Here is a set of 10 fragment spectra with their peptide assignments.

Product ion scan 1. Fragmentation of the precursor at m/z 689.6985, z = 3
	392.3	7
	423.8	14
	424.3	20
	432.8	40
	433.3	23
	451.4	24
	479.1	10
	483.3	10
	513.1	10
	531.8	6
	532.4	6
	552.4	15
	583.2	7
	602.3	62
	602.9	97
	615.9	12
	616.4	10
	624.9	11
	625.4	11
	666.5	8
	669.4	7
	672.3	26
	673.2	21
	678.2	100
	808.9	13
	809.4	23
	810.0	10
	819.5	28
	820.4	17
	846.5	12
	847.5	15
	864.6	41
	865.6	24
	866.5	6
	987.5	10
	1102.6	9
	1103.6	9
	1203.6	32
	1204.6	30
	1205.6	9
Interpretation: (tmtpro)-SPQSDPADTPTNTK(tmtpro) [0.99]
Elemental formula: C75[13C]14H145N19[15N]4O32
Calculated mass: 2066.0777 Da
Matched intensity: 50%
Cleavages seen: 8 of 13
Residues the ladder does not order: P2-D5, P6-A7, P10-T11
Explained peaks: {"b9(2+)": 602.3, "y5": 864.6, "y5(2+)": 432.8, "b9": 1203.6, "b9+i": 1204.6, "b5": 819.5, "y5+i": 865.6, "y1": 451.4, "b5+i": 820.4, "y5-17": 847.5, "y2": 552.4, "b13(2+)": 808.9, "y9-18(2+)": 615.9, "y5-18": 846.5, "y9(2+)": 624.9, "b7": 987.5, "y6(2+)": 483.3, "b8": 1102.6, "y3": 666.5, "b1": 392.3, "y7-18(2+)": 531.8}

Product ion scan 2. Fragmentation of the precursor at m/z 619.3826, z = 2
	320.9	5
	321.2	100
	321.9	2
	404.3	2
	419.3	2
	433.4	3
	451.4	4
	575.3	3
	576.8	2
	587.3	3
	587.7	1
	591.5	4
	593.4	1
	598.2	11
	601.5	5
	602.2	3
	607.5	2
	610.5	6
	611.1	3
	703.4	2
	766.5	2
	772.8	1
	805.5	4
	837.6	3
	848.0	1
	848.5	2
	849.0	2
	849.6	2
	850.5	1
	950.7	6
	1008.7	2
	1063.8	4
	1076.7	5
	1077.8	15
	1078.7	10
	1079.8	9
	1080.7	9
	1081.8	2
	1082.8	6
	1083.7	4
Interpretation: (tmtpro)-QSVFAILR [0.90]
Elemental formula: C51[13C]7H97N13[15N]2O14
Calculated mass: 1236.7515 Da
Matched intensity: 12%
Cleavages seen: 4 of 7
Residues the ladder does not order: S2-A5
Explained peaks: {"precursor-18(2+)": 610.5, "b6": 950.7, "y7": 805.5, "b7": 1063.8, "a3": 591.5, "b5": 837.6, "b1": 433.4}

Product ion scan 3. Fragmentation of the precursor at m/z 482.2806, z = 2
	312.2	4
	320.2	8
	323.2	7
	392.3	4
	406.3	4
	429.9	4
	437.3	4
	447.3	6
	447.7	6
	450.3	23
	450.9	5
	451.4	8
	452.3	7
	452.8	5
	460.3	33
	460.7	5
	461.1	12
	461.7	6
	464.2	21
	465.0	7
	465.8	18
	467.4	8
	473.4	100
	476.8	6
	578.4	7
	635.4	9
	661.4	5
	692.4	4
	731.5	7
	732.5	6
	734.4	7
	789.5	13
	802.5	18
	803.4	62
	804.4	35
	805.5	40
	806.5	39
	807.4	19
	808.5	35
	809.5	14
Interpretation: (tmtpro)-SVSGPGR [0.99]
Elemental formula: C34[13C]7H71N11[15N]2O13
Calculated mass: 962.5470 Da
Matched intensity: 6%
Cleavages seen: 4 of 6
Residues the ladder does not order: V2-S3, P5-G6
Explained peaks: {"b6": 789.5, "b4": 635.4, "b3": 578.4, "b1": 392.3, "y3-17": 312.2}

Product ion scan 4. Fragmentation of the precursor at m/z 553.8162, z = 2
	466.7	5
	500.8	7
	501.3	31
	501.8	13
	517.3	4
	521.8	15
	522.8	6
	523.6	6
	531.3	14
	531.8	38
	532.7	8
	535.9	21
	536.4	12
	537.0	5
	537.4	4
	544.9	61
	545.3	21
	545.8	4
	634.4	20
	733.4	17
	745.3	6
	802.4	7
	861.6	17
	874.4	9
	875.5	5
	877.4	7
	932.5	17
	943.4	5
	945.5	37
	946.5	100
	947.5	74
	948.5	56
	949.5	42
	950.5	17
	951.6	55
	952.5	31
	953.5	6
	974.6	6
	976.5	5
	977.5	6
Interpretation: (tmtpro)-GGSQVQAR [0.90]
Elemental formula: C39[13C]7H80N14[15N]2O15
Calculated mass: 1105.6165 Da
Matched intensity: 17%
Cleavages seen: 5 of 7
Residues the ladder does not order: G2-Q4
Explained peaks: {"precursor-18(2+)": 544.9, "b4": 634.4, "b6": 861.6, "b5": 733.4, "b7": 932.5, "y7": 745.3}

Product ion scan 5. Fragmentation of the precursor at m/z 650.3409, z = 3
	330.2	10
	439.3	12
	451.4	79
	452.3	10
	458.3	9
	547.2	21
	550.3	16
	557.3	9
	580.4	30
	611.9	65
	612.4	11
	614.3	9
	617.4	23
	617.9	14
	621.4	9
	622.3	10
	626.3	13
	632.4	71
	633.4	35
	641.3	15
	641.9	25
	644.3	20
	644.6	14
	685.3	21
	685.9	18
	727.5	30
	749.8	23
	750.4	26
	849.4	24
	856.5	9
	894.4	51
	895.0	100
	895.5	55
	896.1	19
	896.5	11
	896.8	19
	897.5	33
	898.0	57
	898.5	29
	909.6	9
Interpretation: (tmtpro)-C(cam)M(ox)DPRLEFEK(tmtpro) [0.99]
Elemental formula: C72[13C]14H139N17[15N]4O25S2
Calculated mass: 1948.0044 Da
Matched intensity: 28%
Cleavages seen: 4 of 9
Residues the ladder does not order: C1-L6
Explained peaks: {"y1": 451.4, "y7(2+) or b7(2+)": 611.9, "y2": 580.4, "y3": 727.5, "b9(2+)": 749.8, "b6(2+)": 547.2, "b8(2+)": 685.3, "precursor-18(3+)": 644.6, "y1+i": 452.3, "y4": 856.5}

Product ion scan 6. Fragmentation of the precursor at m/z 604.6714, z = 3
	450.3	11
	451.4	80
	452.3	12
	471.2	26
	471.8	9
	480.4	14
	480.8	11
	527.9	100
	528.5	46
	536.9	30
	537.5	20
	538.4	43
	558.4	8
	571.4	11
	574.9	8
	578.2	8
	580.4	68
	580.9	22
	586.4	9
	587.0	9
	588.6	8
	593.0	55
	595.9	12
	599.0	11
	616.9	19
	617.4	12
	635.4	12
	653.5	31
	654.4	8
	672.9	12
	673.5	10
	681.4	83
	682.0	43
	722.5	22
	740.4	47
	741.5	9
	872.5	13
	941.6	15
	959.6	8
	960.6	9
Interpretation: (tmtpro)-SGYFLSISDSK(tmtpro) [0.99]
Elemental formula: C70[13C]14H132N14[15N]4O25
Calculated mass: 1810.9962 Da
Matched intensity: 55%
Cleavages seen: 6 of 10
Residues the ladder does not order: S1-L5
Explained peaks: {"b10(2+)": 681.4, "y1": 451.4, "b8(2+)": 580.4, "y4": 740.4, "y2": 538.4, "y3": 653.5, "b7(2+)": 536.9, "y6(2+) or b6-18(2+)": 471.2, "y4-18": 722.5, "b6-18": 941.6, "b6(2+)": 480.4, "b5": 872.5, "y3-18": 635.4, "y1+i": 452.3, "b8-18(2+)": 571.4, "precursor-18(3+)": 599.0, "y4+i": 741.5, "b6": 959.6, "y3+i": 654.4}

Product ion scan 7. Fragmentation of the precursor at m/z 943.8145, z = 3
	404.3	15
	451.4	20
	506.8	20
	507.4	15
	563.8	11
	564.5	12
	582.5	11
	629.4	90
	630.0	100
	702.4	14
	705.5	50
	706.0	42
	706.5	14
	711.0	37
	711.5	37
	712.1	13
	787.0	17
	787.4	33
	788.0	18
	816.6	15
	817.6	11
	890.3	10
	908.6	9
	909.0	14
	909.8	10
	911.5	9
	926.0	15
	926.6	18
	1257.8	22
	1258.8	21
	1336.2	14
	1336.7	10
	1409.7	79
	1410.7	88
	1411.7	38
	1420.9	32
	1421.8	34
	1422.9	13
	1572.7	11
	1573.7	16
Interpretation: (tmtpro)-VPSVELTNLYPYC(cam)DYEMK(tmtpro) [0.90]
Elemental formula: C116[13C]14H199N23[15N]4O38S2
Calculated mass: 2828.4262 Da
Matched intensity: 57%
Cleavages seen: 7 of 17
Residues the ladder does not order: P2-E5, L6-L9, P11-Y15
Explained peaks: {"b9(2+)": 629.4, "y8+i": 1410.7, "y8": 1409.7, "y8(2+)": 705.5, "y3": 711.5, "b10(2+)": 711.0, "b10+i": 1421.8, "b10": 1420.9, "b9": 1257.8, "b9+i": 1258.8, "y1": 451.4, "y9(2+)": 787.0, "b5": 816.6, "b1": 404.3, "y2-18": 564.5, "y9": 1572.7, "y2": 582.5, "b6-18": 911.5}

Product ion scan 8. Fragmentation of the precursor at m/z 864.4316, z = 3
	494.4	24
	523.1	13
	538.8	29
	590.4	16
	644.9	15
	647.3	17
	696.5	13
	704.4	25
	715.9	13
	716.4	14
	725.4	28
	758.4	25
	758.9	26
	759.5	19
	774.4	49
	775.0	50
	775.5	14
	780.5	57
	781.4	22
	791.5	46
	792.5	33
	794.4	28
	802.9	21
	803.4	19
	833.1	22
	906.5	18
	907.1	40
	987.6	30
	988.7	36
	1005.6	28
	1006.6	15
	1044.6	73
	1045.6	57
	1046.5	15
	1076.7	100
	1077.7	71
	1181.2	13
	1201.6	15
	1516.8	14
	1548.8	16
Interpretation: (tmtpro)-TGSETPQAPMSGVGPVSGGPGGFGR [0.90]
Elemental formula: C104[13C]7H176N30[15N]2O37S
Calculated mass: 2590.2770 Da
Matched intensity: 65%
Cleavages seen: 10 of 24
Residues the ladder does not order: T1-T5, P6-Q7, P9-S11, G12-V13, P15-V16, P20-R25
Explained peaks: {"b8": 1076.7, "y12": 1044.6, "b8+i": 1077.7, "y12+i": 1045.6, "b5": 780.5, "b13(2+)": 774.4, "y9": 791.5, "y11": 987.6, "b8(2+)": 538.8, "b7": 1005.6, "y17(2+)": 758.4, "y8": 704.4, "y11(2+)": 494.4, "b5+i": 781.4, "b14(2+)": 802.9, "y20(2+)": 906.5, "y7": 647.3, "y6": 590.4, "b7+i": 1006.6, "y12(2+)": 523.1, "b11(2+)": 696.5, "b12-18(2+)": 715.9}

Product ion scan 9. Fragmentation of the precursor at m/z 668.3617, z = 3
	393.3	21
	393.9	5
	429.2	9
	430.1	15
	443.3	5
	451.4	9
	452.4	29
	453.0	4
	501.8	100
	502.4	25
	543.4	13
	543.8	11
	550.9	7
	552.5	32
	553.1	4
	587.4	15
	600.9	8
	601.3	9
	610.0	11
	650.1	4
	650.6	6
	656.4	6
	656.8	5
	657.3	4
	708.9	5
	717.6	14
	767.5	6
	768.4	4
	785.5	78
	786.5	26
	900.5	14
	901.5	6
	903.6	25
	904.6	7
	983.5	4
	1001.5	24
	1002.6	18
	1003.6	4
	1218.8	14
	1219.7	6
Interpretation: (tmtpro)-LGELWVTDPTPDSLR [0.90]
Elemental formula: C84[13C]7H144N20[15N]2O28
Calculated mass: 2002.0696 Da
Matched intensity: 60%
Cleavages seen: 6 of 14
Residues the ladder does not order: L1-L4, P9-T10, P11-R15
Explained peaks: {"y7": 785.5, "b7(2+)": 552.5, "b5(2+)": 452.4, "y7+i": 786.5, "b5": 903.6, "y9": 1001.5, "y7(2+)": 393.3, "y5": 587.4, "b4": 717.6, "b8": 1218.8, "y8": 900.5, "b7-18(2+)": 543.4, "b8(2+)": 610.0, "b8-18(2+)": 600.9, "y10(2+)": 550.9, "b5+i": 904.6, "y7-18": 767.5, "y8+i": 901.5, "b8+i": 1219.7, "b10(2+)": 708.9, "y9-18": 983.5}

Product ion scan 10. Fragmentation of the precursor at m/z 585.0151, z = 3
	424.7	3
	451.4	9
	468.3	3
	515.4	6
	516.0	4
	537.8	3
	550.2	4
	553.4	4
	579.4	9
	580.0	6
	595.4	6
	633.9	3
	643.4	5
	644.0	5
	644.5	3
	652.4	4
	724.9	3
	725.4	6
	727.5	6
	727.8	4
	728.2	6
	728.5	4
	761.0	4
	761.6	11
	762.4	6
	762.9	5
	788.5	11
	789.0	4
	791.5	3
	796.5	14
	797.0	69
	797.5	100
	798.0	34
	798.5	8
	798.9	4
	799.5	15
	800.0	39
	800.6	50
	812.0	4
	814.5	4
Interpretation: (tmtpro)-YK(tmtpro)EEGSK(tmtpro) [0.90]
Elemental formula: C60[13C]21H132N12[15N]6O23
Calculated mass: 1752.0239 Da
Matched intensity: 4%
Cleavages seen: 3 of 6
Residues the ladder does not order: K2-E4, G5-S6
Explained peaks: {"y1": 451.4, "y3": 595.4, "b1": 468.3}

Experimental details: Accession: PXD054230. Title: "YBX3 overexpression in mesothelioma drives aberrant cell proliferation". The biological material was derived from Homo sapiens. The study examines changes in RNA-binding proteins in malignant pleural mesothelioma using orthogonal organic phase separation (OOPS). Interfaces (RNA-bound proteins) and inputs (total proteome) of three patient-derived mesothelioma cell lines and healthy primary control cells grown under standard conditions were TMT-multiplexed and analysed, with each deposited result covering all cell lines. OOPS (AGPC phase partition) interfaces and inputs solubilised in RapiGest, reduced, alkylated, trypsin digested, TMTpro labelled, high-pH reverse-phase fractionated; nano-LC C18 on Orbitrap Eclipse, DDA with TMT MS2/MS3. Conditions of this sample: material: cultured cells; extract: OOPS interface (RNA-bound proteins); mixed conditions: mesothelioma patient-derived cell lines 7T, 8T, 13T and healthy primary control cells. The protease used was trypsin. Fragmented using CID. Low-resolution MS/MS; allow 0.5 m/z on fragment masses.